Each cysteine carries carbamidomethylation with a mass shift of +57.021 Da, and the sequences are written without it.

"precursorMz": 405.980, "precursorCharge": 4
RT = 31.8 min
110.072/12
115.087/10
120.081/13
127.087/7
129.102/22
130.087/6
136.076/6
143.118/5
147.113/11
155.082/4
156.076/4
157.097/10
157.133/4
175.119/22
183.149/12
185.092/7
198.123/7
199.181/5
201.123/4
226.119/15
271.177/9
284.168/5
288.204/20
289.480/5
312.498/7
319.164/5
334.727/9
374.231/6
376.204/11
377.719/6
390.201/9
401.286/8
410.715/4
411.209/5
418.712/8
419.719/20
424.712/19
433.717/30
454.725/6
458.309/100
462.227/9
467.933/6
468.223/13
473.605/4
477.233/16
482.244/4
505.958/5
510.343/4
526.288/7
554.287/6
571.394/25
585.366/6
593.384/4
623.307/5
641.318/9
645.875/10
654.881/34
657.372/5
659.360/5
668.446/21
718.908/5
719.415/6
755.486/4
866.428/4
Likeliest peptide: SPQPRYHSPLGLLR, probability 0.99
Modifications: none
Labelled peaks: {"110.07": "imm H", "136.08": "imm Y", "157.10": "a2+", "175.12": "y1+", "185.09": "b2+", "198.12": "internal PQ-CO", "226.12": "internal PQ", "271.18": "y2-NH3+", "288.20": "y2+", "289.48": "b7+++", "334.73": "y6++", "401.29": "y3+", "424.71": "b7-H2O++", "433.72": "b7++", "458.31": "y4+", "468.22": "b8-H2O++", "477.23": "b8++", "554.29": "internal PRYH", "571.39": "y5+", "641.32": "internal PRYHS", "645.88": "y11-H2O++", "654.88": "y11++", "668.45": "y6+", "718.91": "y12++", "719.42": "y12++ 13C", "755.49": "y7+", "866.43": "b7+"}

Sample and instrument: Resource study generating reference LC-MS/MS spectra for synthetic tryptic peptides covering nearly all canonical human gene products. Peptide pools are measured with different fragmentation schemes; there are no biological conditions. Experimental condition: run type: standard. The spectra were recorded with HCD fragmentation. These are synthetic peptides, not a digest.